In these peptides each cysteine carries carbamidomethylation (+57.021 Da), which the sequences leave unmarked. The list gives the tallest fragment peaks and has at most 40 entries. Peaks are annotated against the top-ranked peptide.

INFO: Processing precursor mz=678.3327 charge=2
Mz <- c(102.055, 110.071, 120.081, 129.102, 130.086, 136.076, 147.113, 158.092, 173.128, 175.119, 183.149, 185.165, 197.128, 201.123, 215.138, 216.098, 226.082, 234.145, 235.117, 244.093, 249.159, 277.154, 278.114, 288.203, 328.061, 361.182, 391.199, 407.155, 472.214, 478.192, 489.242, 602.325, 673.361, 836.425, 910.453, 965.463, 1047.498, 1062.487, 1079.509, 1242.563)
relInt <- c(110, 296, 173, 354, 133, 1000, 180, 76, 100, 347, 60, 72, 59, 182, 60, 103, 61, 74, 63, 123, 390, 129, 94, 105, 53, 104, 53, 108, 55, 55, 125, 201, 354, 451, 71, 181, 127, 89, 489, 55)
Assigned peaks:
175.119: y1
361.182: y3
489.242: y4
602.325: y5
673.361: y6
836.425: y7
965.463: y8
1079.509: y9
1242.563: y10
277.154: b2
391.199: b3
158.092: y1-NH3
472.214: y4-NH3
1062.487: y9-NH3
249.159: a2
216.098: internal NE-CO
226.082: internal NE-H2O
244.093: internal NE
278.114: internal YN
407.155: internal YNE
478.192: internal NEYA
102.055: imm(E)
136.076: imm(Y)
Matches: {"LYNEYAIQGER": "99%"}
Modifications: none | Elemental formula: C60H90N16O20 | Monoisotopic mass: 1354.6517 Da | Mass error: -0.7 ppm | Cleavages seen: 9 of 10 | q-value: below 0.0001 | Protein: Mth938 domain-containing protein (G4VND7) | Position in protein: 117-127 | Stretches of unproven order: G9-E10

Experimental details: Taxon: Schistosoma mansoni. Sample conditions: material: male posterior third (back end); time: adult, 45 days after mouse infection; sex: male. Digested with trypsin.